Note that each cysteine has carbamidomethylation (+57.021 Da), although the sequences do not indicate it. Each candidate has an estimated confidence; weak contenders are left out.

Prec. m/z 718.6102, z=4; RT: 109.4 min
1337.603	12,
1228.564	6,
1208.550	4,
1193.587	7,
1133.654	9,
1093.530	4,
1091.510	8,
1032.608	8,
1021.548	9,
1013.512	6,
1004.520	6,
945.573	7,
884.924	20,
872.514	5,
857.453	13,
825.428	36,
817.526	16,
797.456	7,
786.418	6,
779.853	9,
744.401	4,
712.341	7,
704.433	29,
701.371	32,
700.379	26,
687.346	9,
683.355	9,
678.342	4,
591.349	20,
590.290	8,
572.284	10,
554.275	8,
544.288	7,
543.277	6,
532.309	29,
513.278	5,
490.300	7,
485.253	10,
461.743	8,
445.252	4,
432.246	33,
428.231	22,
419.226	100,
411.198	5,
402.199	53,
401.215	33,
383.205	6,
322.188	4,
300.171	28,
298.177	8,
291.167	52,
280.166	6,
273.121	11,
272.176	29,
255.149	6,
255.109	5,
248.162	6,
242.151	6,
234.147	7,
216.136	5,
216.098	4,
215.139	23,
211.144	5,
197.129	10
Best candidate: IGYNPAAVAFVPISGWHGDNMLEPSTK
Probability correct: 0.90
Lower-ranked matches: nothing close
Mods: none | Elemental formula: C131H195N33O38S | Calculated monoisotopic mass: 2870.4061 Da | Precursor error: +1.9 ppm | Share of listed intensity explained: 14% | Bond coverage: 10 of 26 | Precursor neutral mass: 2870.412 Da
Peaks accounted for: 248.16 [y2] | 432.25 [y4] | 543.28 [y5-H2O] | 590.29 [y16^3+] | 687.35 [b7] | 779.85 [y14^2+] | 786.42 [b8] | 857.45 [b9] | 884.92 [y16^2+] | 1004.52 [b10] | 1091.51 [y10] | 1228.56 [y11]
Another precursor seems to contribute: ALHFEGGLPVTSQLLTTITR, charge 3, m/z 718.74; its peaks: 322.19 [b3] | 490.30 [y4] | 591.35 [y5] | 704.43 [y6] | 712.34 [b7] | 825.43 [b8] | 945.57 [y8] | 1021.55 [b10] | 1032.61 [y9] | 1133.65 [y10]

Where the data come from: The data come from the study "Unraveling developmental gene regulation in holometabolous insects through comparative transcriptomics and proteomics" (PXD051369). The sample analysed here came from Bombyx mori. Conditions of this sample: material: whole animal; time: egg, freshly laid (white); stage: egg. Proteolysis was carried out with trypsin. Measured on Orbitrap Exploris 480 (HCD).